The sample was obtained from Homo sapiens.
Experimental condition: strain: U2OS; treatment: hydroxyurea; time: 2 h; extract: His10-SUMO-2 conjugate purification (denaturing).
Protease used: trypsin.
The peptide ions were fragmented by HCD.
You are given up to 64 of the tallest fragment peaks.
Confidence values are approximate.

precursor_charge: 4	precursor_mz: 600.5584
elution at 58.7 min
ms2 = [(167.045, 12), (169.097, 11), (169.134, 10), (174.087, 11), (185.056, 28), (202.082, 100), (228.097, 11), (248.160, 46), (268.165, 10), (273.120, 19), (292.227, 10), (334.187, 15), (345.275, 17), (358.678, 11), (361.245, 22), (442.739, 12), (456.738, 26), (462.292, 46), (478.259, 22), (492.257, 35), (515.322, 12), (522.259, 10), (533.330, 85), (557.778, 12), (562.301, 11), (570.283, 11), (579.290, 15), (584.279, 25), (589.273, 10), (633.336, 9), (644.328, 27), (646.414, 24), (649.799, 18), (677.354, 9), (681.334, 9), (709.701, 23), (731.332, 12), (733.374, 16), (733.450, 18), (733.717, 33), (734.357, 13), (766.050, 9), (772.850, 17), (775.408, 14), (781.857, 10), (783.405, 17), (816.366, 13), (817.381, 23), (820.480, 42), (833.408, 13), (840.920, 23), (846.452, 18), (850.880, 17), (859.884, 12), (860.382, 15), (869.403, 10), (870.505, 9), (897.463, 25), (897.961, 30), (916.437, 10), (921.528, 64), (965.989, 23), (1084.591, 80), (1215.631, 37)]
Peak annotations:
y2	248.160
y3	361.245
y4	462.292
y5	533.330
y6	646.414
y7	733.450
y8	820.480
y9	921.528
y10	1084.591
y11	1215.631
y15^2	783.405
y16^2	840.920
y17^2	897.463
y18^2	965.989
y18^3	644.328
y19^3	677.354
y20^3	709.701
b2	202.082
b3	273.120
y5-18	515.322
b2-17	185.056
b6-17	589.273
b8-17	817.381
b12-17^2	584.279
b13-17^2	649.799
b14-17^2	731.332
b15-17^2	781.857
a2	174.087
int AP	169.097
int APV	268.165
int PVH	334.187
int PVHID	562.301
y17^2+i	897.961
Candidates:
1. SNAPVHIDVGGHMYTSSLATLTK - 99%
Chemical formula: C104H167N29O34S; Calculated monoisotopic mass: 2398.1951 Da; Error: +3.9 ppm